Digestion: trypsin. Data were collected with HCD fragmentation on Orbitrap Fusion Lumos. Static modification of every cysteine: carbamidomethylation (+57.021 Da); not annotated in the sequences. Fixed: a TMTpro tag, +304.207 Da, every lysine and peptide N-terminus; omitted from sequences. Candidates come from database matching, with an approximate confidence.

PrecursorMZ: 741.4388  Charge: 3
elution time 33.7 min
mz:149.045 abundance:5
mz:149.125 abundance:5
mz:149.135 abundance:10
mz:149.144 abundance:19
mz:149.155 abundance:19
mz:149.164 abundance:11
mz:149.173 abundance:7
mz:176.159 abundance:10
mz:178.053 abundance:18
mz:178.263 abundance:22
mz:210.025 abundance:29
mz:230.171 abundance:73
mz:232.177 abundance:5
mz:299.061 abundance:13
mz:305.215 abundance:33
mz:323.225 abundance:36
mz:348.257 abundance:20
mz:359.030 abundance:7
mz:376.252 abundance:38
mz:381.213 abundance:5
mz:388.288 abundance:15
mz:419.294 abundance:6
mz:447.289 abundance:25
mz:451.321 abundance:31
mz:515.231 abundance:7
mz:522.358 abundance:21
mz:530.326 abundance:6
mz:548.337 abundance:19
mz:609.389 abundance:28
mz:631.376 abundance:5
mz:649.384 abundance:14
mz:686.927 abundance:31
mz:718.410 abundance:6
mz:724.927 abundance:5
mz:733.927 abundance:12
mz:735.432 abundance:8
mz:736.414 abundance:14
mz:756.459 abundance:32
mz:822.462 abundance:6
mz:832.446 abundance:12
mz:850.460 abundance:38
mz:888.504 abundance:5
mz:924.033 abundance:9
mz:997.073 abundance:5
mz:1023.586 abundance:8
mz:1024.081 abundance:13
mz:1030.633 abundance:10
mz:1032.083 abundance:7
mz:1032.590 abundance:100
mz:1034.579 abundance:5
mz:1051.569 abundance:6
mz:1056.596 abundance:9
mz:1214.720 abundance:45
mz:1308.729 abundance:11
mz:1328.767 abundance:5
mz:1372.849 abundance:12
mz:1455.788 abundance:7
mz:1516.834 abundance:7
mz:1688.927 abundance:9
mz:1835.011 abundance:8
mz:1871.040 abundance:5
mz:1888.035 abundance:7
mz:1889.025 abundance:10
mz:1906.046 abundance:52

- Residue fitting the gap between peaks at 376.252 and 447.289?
  The step is 71.037; alanine (A) has residue mass 71.037 and matches it.

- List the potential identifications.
  AATTSNPSKFSAK (high, 99%)

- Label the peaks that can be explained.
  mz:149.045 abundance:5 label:unknown
mz:149.125 abundance:5 label:unknown
mz:149.135 abundance:10 label:unknown
mz:149.144 abundance:19 label:unknown
mz:149.155 abundance:19 label:unknown
mz:149.164 abundance:11 label:unknown
mz:149.173 abundance:7 label:unknown
mz:176.159 abundance:10 label:unknown
mz:178.053 abundance:18 label:unknown
mz:178.263 abundance:22 label:unknown
mz:210.025 abundance:29 label:unknown
mz:230.171 abundance:73 label:unknown
mz:232.177 abundance:5 label:unknown
mz:299.061 abundance:13 label:unknown
mz:305.215 abundance:33 label:cleaved tag
mz:323.225 abundance:36 label:unknown
mz:348.257 abundance:20 label:a1
mz:359.030 abundance:7 label:unknown
mz:376.252 abundance:38 label:b1
mz:381.213 abundance:5 label:unknown
mz:388.288 abundance:15 label:unknown
mz:419.294 abundance:6 label:a2
mz:447.289 abundance:25 label:b2
mz:451.321 abundance:31 label:y1
mz:515.231 abundance:7 label:unknown
mz:522.358 abundance:21 label:y2
mz:530.326 abundance:6 label:b3-18
mz:548.337 abundance:19 label:b3
mz:609.389 abundance:28 label:y3
mz:631.376 abundance:5 label:b4-18
mz:649.384 abundance:14 label:b4
mz:686.927 abundance:31 label:y7^2+
mz:718.410 abundance:6 label:b5-18
mz:724.927 abundance:5 label:b9-18^2+
mz:733.927 abundance:12 label:b9^2+
mz:735.432 abundance:8 label:precursor-18^3+
mz:736.414 abundance:14 label:b5
mz:756.459 abundance:32 label:y4
mz:822.462 abundance:6 label:a6
mz:832.446 abundance:12 label:b6-18
mz:850.460 abundance:38 label:b6
mz:888.504 abundance:5 label:y11^2+
mz:924.033 abundance:9 label:y12^2+
mz:997.073 abundance:5 label:unknown
mz:1023.586 abundance:8 label:unknown
mz:1024.081 abundance:13 label:unknown
mz:1030.633 abundance:10 label:unknown
mz:1032.083 abundance:7 label:unknown
mz:1032.590 abundance:100 label:unknown
mz:1034.579 abundance:5 label:unknown
mz:1051.569 abundance:6 label:unknown
mz:1056.596 abundance:9 label:unknown
mz:1214.720 abundance:45 label:unknown
mz:1308.729 abundance:11 label:unknown
mz:1328.767 abundance:5 label:unknown
mz:1372.849 abundance:12 label:y7
mz:1455.788 abundance:7 label:unknown
mz:1516.834 abundance:7 label:unknown
mz:1688.927 abundance:9 label:unknown
mz:1835.011 abundance:8 label:unknown
mz:1871.040 abundance:5 label:unknown
mz:1888.035 abundance:7 label:unknown
mz:1889.025 abundance:10 label:unknown
mz:1906.046 abundance:52 label:unknown

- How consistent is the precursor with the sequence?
  The calculated value is m/z 741.4369, and the resulting error is +2.6 ppm.